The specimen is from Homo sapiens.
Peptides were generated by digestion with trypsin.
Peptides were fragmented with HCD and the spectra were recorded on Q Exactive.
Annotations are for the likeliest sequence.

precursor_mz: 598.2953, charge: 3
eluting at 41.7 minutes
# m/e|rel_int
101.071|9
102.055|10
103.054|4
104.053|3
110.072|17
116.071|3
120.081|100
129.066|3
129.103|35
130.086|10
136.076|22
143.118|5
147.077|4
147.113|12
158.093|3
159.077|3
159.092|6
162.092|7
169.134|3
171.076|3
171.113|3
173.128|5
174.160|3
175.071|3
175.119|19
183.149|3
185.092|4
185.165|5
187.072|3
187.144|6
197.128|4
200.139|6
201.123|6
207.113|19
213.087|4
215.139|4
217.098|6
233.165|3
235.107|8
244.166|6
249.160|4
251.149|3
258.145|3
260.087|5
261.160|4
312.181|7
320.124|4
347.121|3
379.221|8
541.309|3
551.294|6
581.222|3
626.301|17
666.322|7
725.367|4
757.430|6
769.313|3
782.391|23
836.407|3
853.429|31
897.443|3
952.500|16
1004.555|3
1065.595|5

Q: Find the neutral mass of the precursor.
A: 1791.864 Da, found by subtracting 1.00728 from the m/z and multiplying the difference by 3.

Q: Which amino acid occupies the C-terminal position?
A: Arginine, symbol R.

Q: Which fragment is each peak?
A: imm. Q at 101.071 | imm. E at 102.055 | imm. H at 110.072 | imm. F at 120.081 | int AG at 129.066 | int VA-CO at 143.118 | int SS-CO at 147.077 | y1-NH3 at 158.093 | int VA at 171.113 | int SS at 175.071 | y1 at 175.119 | a2 at 207.113 | b2-H2O at 217.098 | int FL-CO at 233.165 | b2 at 235.107 | int SGD at 260.087 | int FL at 261.160 | y2 at 312.181 | int GDF at 320.124 | int SSGD at 347.121 | b6 at 581.222 | y5 at 626.301 | y6 at 725.367 | y7 at 782.391 | y8-NH3 at 836.407 | y8 at 853.429 | y9 at 952.500

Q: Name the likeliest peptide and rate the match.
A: FSSSGDFLVAGVGQEHR, 99%

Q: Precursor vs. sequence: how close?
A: The m/z should be 598.2919 in theory, so the error is +5.6 ppm.

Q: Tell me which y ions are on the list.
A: y1, y2, y5, y6, y7, y8 and y9.